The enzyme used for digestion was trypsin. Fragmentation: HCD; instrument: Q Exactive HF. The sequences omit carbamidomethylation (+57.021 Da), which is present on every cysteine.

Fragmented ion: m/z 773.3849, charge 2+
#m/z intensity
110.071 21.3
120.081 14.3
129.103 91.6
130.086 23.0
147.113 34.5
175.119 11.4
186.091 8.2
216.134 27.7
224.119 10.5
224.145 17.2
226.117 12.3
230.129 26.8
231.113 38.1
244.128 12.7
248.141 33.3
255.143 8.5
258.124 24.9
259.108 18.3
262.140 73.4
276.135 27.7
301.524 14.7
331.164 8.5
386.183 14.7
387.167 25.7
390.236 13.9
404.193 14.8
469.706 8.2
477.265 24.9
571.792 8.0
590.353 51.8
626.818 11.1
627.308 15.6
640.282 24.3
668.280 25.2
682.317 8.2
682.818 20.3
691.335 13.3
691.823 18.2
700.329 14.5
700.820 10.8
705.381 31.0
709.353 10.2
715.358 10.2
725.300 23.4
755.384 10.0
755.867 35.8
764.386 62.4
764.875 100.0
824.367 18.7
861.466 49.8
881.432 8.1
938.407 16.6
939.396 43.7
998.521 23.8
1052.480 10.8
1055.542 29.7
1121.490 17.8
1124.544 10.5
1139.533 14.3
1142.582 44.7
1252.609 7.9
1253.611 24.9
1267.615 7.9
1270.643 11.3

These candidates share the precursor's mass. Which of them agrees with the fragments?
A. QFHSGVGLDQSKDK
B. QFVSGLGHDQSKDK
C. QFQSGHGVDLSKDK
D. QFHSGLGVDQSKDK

Choice C, QFQSGHGVDLSKDK. Looking at matched b and y ions, we get 8 for A, 8 for B, 16 for C and 8 for D.

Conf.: 99%
Explained peaks:
imm H: 110.07
imm F: 120.08
y1-H2O: 129.10
y1-NH3: 130.09
y1: 147.11
internal SK: 216.13
y2-H2O: 244.13
a2: 248.14
b2-H2O: 258.12
b2-NH3: 259.11
y2: 262.14
b2: 276.14
b3-H2O: 386.18
b3-NH3: 387.17
y3: 390.24
b3: 404.19
b9-H2O++: 469.71
y4: 477.27
y11++: 571.79
y5: 590.35
y12-H2O++: 626.82
y12-NH3++: 627.31
b6-NH3: 668.28
b13-H2O++: 691.34
b13-NH3++: 691.82
b13++: 700.33
y6: 705.38
y13++: 709.35
b7-NH3: 725.30
parent-H2O++: 764.39
parent-NH3++: 764.88
b8-NH3: 824.37
y8: 861.47
b9-H2O: 938.41
b9-NH3: 939.40
y9: 998.52
b10-NH3: 1052.48
y10: 1055.54
b11-NH3: 1139.53
y11: 1142.58
y12-H2O: 1252.61
y12-NH3: 1253.61
b12-NH3: 1267.62
y12: 1270.64